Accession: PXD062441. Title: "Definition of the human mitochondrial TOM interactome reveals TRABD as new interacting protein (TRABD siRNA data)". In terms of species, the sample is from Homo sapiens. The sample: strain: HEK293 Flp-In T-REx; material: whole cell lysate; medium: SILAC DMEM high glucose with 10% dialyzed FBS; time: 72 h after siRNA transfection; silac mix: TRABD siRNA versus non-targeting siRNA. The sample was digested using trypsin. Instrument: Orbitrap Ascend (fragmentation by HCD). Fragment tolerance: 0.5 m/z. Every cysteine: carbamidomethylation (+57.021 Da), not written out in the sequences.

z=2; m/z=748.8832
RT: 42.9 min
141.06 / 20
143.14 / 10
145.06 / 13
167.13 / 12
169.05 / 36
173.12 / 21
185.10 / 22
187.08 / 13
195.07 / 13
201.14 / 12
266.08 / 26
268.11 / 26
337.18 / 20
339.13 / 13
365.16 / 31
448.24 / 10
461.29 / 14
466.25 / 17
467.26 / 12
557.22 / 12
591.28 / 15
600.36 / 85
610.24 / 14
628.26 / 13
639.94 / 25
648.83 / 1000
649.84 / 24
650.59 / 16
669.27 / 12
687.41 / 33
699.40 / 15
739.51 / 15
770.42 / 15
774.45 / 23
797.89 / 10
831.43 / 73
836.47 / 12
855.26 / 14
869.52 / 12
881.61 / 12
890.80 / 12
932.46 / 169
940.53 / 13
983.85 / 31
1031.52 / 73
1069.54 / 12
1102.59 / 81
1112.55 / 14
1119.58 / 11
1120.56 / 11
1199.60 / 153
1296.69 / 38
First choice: VTPPAVTGSPEFER[+10.0083] (secure, 99%)
Formula: C60[13C]6H103N13[15N]4O22
Calculated mass: 1495.7546 Da
Precursor mass error: -1.9 ppm
Matched intensity: 75%
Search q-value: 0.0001
Protein match: Microsomal glutathione S-transferase 2 (MGST2, Q99735)
Location: 35-48
Species: Homo sapiens
Measured neutral mass: 1495.752 Da
Residues whose order the peaks leave open: V1-T2, P10-E11, F12-E13
Identified fragments: y1 at 185.10 | y3 at 461.29 | y5 at 687.41 | y6 at 774.45 | y7 at 831.43 | y8 at 932.46 | y9 at 1031.52 | y10 at 1102.59 | y11 at 1199.60 | y11 2+ at 600.36 | y12 at 1296.69 | y12 2+ at 648.83 | y12-H2O 2+ at 639.94 | a2 at 173.12